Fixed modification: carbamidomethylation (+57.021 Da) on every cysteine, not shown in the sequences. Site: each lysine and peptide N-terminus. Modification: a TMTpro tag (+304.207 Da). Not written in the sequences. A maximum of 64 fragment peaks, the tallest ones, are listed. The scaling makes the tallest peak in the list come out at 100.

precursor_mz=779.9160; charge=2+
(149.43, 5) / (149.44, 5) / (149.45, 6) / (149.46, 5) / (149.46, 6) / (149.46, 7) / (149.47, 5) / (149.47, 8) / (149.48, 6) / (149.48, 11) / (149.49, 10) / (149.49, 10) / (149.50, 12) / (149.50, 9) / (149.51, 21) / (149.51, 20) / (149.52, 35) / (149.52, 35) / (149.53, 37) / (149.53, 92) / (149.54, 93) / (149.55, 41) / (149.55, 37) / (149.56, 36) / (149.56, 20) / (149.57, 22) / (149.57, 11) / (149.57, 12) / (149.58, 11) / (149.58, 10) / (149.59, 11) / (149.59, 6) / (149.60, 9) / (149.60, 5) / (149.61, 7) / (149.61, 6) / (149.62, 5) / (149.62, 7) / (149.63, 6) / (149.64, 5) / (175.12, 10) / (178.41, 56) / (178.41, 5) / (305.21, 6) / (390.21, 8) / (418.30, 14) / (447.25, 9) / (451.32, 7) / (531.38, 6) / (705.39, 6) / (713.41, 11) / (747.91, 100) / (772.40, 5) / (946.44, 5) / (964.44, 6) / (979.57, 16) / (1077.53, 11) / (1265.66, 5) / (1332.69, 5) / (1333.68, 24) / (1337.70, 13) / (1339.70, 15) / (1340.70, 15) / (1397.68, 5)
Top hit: LIQM[+15.9949]AYESQR
Probability correct: 90%
Chemical formula: C61[13C]7H112N16[15N]2O21S
Calculated monoisotopic mass: 1557.8146 Da
Intensity explained: 15%
Protein match: E3 ubiquitin-protein ligase LRSAM1 (LRSAM1, Q6UWE0)
Residues: 401-410
Organism: Homo sapiens
Residues the ladder does not order: Q3-E7, S8-Q9
Identified fragments:
(149.43, 5) (?) / (149.44, 5) (?) / (149.45, 6) (?) / (149.46, 5) (?) / (149.46, 6) (?) / (149.46, 7) (?) / (149.47, 5) (?) / (149.47, 8) (?) / (149.48, 6) (?) / (149.48, 11) (?) / (149.49, 10) (?) / (149.49, 10) (?) / (149.50, 12) (?) / (149.50, 9) (?) / (149.51, 21) (?) / (149.51, 20) (?) / (149.52, 35) (?) / (149.52, 35) (?) / (149.53, 37) (?) / (149.53, 92) (?) / (149.54, 93) (?) / (149.55, 41) (?) / (149.55, 37) (?) / (149.56, 36) (?) / (149.56, 20) (?) / (149.57, 22) (?) / (149.57, 11) (?) / (149.57, 12) (?) / (149.58, 11) (?) / (149.58, 10) (?) / (149.59, 11) (?) / (149.59, 6) (?) / (149.60, 9) (?) / (149.60, 5) (?) / (149.61, 7) (?) / (149.61, 6) (?) / (149.62, 5) (?) / (149.62, 7) (?) / (149.63, 6) (?) / (149.64, 5) (?) / (175.12, 10) (y1) / (178.41, 56) (?) / (178.41, 5) (?) / (305.21, 6) (tag ion) / (390.21, 8) (y3) / (418.30, 14) (b1) / (447.25, 9) (?) / (451.32, 7) (?) / (531.38, 6) (b2) / (705.39, 6) (?) / (713.41, 11) (?) / (747.91, 100) (p-CH4SO 2+) / (772.40, 5) (?) / (946.44, 5) (?) / (964.44, 6) (y8-CH4SO) / (979.57, 16) (?) / (1077.53, 11) (y9-CH4SO) / (1265.66, 5) (?) / (1332.69, 5) (?) / (1333.68, 24) (?) / (1337.70, 13) (?) / (1339.70, 15) (?) / (1340.70, 15) (?) / (1397.68, 5) (?)

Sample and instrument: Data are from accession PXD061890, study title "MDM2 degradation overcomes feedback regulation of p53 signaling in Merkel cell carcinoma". The sample was taken from Homo sapiens. Protein cleavage by trypsin. Which instrument and fragmentation? Orbitrap Fusion Lumos and HCD.